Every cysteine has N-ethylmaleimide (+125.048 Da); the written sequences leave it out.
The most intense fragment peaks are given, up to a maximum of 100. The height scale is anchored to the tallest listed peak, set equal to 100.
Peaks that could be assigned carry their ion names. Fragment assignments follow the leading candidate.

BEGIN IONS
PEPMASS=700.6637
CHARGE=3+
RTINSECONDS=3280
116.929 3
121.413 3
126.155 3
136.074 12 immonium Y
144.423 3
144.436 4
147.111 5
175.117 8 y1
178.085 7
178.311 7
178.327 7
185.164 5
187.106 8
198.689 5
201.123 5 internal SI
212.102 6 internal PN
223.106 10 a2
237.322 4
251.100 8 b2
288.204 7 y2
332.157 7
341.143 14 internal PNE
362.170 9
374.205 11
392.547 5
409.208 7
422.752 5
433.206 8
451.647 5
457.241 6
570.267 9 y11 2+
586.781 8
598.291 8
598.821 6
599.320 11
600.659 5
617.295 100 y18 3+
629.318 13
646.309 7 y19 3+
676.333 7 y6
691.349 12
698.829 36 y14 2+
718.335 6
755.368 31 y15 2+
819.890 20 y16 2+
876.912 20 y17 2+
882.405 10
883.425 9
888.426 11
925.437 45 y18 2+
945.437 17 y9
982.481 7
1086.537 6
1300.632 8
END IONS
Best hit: YSPNEIGSIGHGPDGAMEIR (confident)
Modified residues: none; Monoisotopic mass: 2098.9742 Da; Explained intensity: 60%; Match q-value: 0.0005

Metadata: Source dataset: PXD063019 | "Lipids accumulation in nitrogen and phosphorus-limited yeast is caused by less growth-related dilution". Species in the dataset: Yarrowia lipolytica and Rhodotorula toruloides. The protease used was trypsin. Fragmentation was carried out by HCD.